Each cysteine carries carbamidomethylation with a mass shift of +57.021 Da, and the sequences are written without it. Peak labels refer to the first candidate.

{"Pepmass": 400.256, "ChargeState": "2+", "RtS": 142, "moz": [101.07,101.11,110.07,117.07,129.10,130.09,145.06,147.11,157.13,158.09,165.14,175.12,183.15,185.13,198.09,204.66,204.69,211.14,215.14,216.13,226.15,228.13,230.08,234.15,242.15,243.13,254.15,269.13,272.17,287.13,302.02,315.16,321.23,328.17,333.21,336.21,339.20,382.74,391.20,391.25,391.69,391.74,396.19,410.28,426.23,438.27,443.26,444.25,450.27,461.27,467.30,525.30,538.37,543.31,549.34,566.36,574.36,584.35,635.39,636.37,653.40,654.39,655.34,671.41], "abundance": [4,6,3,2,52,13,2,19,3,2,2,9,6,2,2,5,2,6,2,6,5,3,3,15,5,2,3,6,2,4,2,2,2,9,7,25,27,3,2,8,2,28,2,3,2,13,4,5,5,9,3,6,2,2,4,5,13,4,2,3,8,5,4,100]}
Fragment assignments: 147.11 y1; 234.15 y2; 333.21 y3; 461.27 y4; 574.36 y5; 671.41 y6; 336.21 y6^2+; 226.15 b2; 467.30 b4; 566.36 b5; 653.40 b6; 129.10 y1-18; 130.09 y1-17; 216.13 y2-18; 443.26 y4-18; 444.25 y4-17; 654.39 y6-17; 321.23 b3-18; 450.27 b4-17; 549.34 b5-17; 635.39 b6-18; 636.37 b6-17; 101.11 a1; 538.37 a5; 391.25 p-18^2+; 391.74 p-17^2+; 183.15 int PL-28; 211.14 int PL; 228.13 int QV; 242.15 int LQ; 315.16 int QVS; 339.20 int PLQ; 438.27 int PLQV; 525.30 int PLQVS; 101.07 imm(Q)
Assignment: KPLQVSK
P(correct): 0.99
Also possible: n/a
Theoretical neutral mass: 798.4963 Da; Matched intensity: 82%; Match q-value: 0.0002; Taxon: Homo sapiens; Precursor neutral mass: 798.497 Da

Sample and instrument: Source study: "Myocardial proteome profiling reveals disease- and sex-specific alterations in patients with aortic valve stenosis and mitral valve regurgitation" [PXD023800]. The biological source of the sample is Homo sapiens. Sample conditions: run type: pooled QC; method: Q Exactive HF-X, label-free data-dependent acquisition, unfractionated. Proteins were proteolysed with trypsin. The technique used to fragment the peptides was HCD.